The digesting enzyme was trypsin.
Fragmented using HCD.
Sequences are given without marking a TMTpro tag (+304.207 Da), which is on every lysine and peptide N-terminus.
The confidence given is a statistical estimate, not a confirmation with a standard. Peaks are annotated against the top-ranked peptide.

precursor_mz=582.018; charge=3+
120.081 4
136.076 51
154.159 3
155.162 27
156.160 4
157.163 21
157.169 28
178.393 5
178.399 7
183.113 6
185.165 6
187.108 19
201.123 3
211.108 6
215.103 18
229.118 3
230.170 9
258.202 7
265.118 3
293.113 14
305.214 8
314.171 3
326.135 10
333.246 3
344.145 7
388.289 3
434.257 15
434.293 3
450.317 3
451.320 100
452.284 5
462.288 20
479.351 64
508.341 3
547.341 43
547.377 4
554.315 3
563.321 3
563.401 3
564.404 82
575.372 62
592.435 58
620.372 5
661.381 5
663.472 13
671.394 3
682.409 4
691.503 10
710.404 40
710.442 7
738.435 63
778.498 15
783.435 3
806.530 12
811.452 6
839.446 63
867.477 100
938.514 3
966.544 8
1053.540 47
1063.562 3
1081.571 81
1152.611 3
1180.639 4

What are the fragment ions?
  451.320 y1
  564.404 y2
  547.341 b2
  839.446 b4
  1180.639 b7
  434.293 y1-NH3
  547.377 y2-NH3
  811.452 a4
  136.076 imm. Y
  305.214 tag ion

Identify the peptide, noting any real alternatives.
LEEYLLDLK - 0.85; else LEYELLDLK - 0.05
These differ by one swap of neighbours.

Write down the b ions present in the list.
b2, b4 and b7.

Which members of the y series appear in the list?
y1 and y2.

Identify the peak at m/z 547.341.
The ion at m/z 547.341 is b2, corresponding to the first 2 residues (LE), charge 1+.